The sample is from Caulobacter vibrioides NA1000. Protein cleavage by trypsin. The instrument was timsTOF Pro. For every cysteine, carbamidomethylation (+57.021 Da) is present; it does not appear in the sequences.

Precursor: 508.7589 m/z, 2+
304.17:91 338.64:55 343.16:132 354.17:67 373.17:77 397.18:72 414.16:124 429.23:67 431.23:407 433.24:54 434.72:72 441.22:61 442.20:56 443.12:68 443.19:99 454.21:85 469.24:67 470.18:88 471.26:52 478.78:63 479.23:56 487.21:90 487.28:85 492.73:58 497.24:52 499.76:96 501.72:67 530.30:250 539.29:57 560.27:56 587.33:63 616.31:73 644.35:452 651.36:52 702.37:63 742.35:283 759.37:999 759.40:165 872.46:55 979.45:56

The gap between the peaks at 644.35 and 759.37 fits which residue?
The gap amounts to 115.02; the matching residue is aspartate (D) at residue mass 115.03.

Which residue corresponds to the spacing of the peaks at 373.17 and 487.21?
Gap of 114.04 observed, consistent with residue mass 114.04 for asparagine (N).

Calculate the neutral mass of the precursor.
By the relation M = (m/z − 1.00728) × 2, M is 1015.503 Da.

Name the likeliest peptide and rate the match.
1. GSLDNVQQR | 99%

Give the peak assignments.
b4: 373.17
y3: 431.23
b5-17: 470.18
b5: 487.21
p-18^2+: 499.76
y4: 530.30
y5: 644.35
y6-17: 742.35
y6: 759.37
y7: 872.46

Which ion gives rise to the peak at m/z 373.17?
At m/z 373.17 the ion is b4, which denotes the first 4 residues (GSLD), charge 1+.

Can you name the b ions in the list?
b4 and b5.

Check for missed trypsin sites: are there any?
Missed cleavages: none.

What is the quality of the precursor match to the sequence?
The theoretical m/z is 508.7596, which gives an error of -1.4 ppm.